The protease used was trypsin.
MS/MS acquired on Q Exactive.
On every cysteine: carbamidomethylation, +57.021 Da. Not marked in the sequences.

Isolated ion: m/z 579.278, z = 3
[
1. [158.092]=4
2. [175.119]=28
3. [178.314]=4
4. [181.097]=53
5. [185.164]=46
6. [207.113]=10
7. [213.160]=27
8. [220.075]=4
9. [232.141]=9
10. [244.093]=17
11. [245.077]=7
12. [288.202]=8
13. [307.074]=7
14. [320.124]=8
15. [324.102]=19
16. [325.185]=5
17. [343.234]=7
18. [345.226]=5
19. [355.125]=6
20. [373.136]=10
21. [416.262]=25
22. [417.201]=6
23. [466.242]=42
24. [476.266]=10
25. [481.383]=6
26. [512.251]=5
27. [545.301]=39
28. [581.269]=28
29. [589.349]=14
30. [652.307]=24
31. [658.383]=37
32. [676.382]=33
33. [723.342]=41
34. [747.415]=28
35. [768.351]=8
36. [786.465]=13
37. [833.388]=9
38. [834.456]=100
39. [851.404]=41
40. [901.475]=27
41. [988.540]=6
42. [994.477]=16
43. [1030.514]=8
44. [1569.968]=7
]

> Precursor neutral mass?
M = (m/z − 1.00728) × 3 = 1734.812 Da.

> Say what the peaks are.
175.12: y1 +R, 232.14: y2 +G, 466.24: y4 +SF, 581.27: y5 +D, 652.31: y6 +A, 723.34: y7 +A, 851.40: y8 +Q, 213.16: b2 +VL, 158.09: y1-17, 833.39: y8-18, 417.20: y8-18^2, 768.35: b8-18, 185.16: a2, 244.09: internal-AGD, 373.14: internal-AGDE

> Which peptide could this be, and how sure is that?
VLAGDENSVQAADSFGR - 99%
Likely interfering peptide: YCSASIMLGR, 2+, precursor 579.28. Ions: 324.10: b2, 345.23: y3, 476.27: y4, 589.35: y5, 676.38: y6, 747.42: y7, 834.46: y8, 994.48: y9